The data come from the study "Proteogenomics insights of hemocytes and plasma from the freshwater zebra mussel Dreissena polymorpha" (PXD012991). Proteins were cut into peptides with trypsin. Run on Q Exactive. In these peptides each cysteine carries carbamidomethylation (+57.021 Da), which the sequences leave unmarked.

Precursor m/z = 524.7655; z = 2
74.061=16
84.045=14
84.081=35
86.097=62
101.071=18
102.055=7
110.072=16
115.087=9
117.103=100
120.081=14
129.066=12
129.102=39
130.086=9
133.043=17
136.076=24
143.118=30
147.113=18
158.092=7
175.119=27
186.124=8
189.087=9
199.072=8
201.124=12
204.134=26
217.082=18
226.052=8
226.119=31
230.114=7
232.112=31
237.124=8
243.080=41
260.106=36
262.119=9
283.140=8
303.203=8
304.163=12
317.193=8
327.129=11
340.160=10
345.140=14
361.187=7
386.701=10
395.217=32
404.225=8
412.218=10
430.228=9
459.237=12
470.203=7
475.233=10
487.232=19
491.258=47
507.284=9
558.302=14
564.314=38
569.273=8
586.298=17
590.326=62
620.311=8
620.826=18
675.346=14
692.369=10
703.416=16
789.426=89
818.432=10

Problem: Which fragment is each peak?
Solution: 84.045 = Imm-Q-NH3 | 84.081 = Imm-K-NH3 | 101.071 = Imm-Q | 120.081 = Imm-F | 129.102 = y1-H2O | 130.086 = y1-NH3 | 133.043 = Imm-C(cam) | 147.113 = y1 | 186.124 = y2-H2O | 204.134 = y2 | 232.112 = a2 | 260.106 = b2 | 262.119 = internal-GGF | 283.140 = internal-PQG | 303.203 = y3 | 340.160 = internal-PQGG | 361.187 = internal-GGFV | 386.701 = y8-NH3^2 | 395.217 = y8^2 | 475.233 = y9^2 | 487.232 = internal-PQGGF | 564.314 = y6 | 586.298 = internal-PQGGFV | 675.346 = y7-NH3 | 692.369 = y7 | 789.426 = y8

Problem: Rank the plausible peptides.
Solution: {"VCPQGGFVGK": "near certain"}

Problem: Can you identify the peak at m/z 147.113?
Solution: You are looking at y1 at m/z 147.113, which corresponds to the last residue (K), charge 1+.